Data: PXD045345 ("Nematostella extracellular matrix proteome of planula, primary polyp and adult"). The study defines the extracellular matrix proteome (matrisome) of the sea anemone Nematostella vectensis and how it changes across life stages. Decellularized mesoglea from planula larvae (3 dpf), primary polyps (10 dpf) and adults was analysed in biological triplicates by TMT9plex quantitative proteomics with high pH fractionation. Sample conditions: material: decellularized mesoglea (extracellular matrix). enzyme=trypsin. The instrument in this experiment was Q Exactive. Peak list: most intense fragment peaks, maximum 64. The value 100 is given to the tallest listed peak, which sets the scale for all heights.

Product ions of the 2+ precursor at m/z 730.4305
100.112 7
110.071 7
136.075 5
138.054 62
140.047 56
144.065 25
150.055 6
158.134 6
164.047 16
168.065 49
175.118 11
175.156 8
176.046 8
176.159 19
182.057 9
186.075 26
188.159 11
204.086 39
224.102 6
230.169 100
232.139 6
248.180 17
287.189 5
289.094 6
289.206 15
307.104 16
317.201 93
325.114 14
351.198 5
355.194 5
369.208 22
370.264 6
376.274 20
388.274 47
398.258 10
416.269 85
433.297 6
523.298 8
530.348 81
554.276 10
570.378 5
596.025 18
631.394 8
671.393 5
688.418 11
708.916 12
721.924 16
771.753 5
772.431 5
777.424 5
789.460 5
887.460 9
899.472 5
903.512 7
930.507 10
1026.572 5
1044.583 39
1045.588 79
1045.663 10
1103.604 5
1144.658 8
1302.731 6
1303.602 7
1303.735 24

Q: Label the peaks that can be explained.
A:
* 230.169 = whole tag
* 289.206 = a1
* 317.201 = b1
* 355.194 = int VPGT
* 376.274 = y1
* 388.274 = a2
* 398.258 = b2-H2O
* 416.269 = b2
* 433.297 = y2
* 530.348 = y3
* 631.394 = y4
* 671.393 = b5
* 688.418 = y5
* 772.431 = b6
* 789.460 = y6
* 930.507 = b8
* 1026.572 = y9-H2O
* 1044.583 = y9

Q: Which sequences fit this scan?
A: (+229.16)-SVPGTTGTPGK(+229.16)
Probability: 0.99

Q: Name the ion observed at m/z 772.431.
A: The identity of the m/z 772.431 peak is b6: the first 6 residues (SVPGTT), charge 1+.

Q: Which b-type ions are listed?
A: b1, b2, b5, b6 and b8.

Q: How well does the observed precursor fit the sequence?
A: Against the calculated m/z of 730.4297, the error is +1.1 ppm.